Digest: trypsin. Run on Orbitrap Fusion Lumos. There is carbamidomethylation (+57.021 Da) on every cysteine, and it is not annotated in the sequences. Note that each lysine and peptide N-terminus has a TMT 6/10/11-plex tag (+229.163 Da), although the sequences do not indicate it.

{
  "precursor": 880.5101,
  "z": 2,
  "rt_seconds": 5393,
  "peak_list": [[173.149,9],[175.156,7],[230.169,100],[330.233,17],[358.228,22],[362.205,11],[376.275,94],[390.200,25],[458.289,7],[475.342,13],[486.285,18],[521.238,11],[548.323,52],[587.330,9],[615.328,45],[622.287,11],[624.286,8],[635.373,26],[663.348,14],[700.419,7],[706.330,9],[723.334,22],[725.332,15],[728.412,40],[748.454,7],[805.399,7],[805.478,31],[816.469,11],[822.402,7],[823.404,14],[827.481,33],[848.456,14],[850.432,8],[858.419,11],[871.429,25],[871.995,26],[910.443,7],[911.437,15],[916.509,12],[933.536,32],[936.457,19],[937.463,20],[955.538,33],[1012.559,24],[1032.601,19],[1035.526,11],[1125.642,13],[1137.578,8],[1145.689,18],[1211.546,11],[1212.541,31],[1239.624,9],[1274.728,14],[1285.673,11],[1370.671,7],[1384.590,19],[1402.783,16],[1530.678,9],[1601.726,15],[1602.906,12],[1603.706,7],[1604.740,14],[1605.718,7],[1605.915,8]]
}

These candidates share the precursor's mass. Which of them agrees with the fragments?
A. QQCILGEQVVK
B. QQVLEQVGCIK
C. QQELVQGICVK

Candidate C, QQELVQGICVK.

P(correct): 0.99
Fragment annotation: whole tag at 230.169, a(1) at 330.233, b(1) at 358.228, y(1) at 376.275, a(2) at 458.289, y(2) at 475.342, b(2) at 486.285, a(3) at 587.330, b(3) at 615.328, y(3) at 635.373, a(4) at 700.419, b(4) at 728.412, y(4) at 748.454, y(5) at 805.478, b(5) at 827.481, precursor-17(2+) at 871.995, y(6)-17 at 916.509, y(6) at 933.536, b(6) at 955.538, b(7) at 1012.559, y(7) at 1032.601, b(8) at 1125.642, y(8) at 1145.689, y(9) at 1274.728, b(9) at 1285.673, y(10) at 1402.783
Probably co-isolated: CMTTVSWDGDK, 2+, precursor 879.43. Ions: b(2) at 521.238, y(3) at 548.323, b(3) at 622.287, y(4) at 663.348, b(4) at 723.334, b(5) at 822.402, y(6) at 936.457, y(7) at 1035.526